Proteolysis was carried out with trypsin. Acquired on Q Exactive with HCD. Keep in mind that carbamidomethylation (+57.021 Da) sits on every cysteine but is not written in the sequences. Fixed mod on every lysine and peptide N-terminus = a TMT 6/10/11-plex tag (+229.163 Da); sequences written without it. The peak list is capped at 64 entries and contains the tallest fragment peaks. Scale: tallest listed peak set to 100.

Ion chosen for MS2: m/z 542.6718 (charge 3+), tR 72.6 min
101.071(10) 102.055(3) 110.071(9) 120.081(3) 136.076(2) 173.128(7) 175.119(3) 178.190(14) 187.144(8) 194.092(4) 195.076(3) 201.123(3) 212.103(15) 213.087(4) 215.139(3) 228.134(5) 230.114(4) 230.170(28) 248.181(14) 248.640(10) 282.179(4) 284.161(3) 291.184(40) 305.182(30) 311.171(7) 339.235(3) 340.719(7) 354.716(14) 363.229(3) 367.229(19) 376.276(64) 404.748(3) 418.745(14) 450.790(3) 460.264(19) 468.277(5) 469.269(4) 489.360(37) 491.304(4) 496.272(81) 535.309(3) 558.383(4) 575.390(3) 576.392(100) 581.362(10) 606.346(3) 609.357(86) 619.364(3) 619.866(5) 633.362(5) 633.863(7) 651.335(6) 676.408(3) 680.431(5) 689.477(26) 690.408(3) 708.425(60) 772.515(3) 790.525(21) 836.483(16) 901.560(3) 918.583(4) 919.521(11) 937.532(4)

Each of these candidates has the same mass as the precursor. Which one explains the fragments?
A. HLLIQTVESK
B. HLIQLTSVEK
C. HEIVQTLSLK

Best fit: C
Count the b and y ions that match: 2 for A, 2 for B and 17 for C.

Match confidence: 99%
Interpreted peaks: y(3) at 576.39, b(3) at 609.36, b(2) at 496.27, y(1) at 376.28, b(4) at 708.43, y(2) at 489.36, b(3)^2 at 305.18, cleaved tag at 230.17, y(4) at 689.48, y(5) at 790.53, b(1) at 367.23, b(6)-H2O^2 at 460.26, b(5) at 836.48, int(QT-H2O) at 212.10, b(5)^2 at 418.75, b(4)^2 at 354.72, b(6)-H2O at 919.52, Imm-Q at 101.07, b(2)^2 at 248.64, a(3) at 581.36, Imm-H at 110.07, int(TL-CO) at 187.14, int(LS-CO) at 173.13, a(4) at 680.43, int(VQ) at 228.13, a(2) at 468.28, y(3)-H2O at 558.38, y(6) at 918.58, int(QT) at 230.11, b(6) at 937.53, b(6)^2 at 469.27, y(6)-NH3 at 901.56, b(4)-H2O at 690.41, int(LS) at 201.12, y(5)-H2O at 772.52, a(1) at 339.24, Imm-E at 102.06, y(6)-H2O^2 at 450.79, int(TL) at 215.14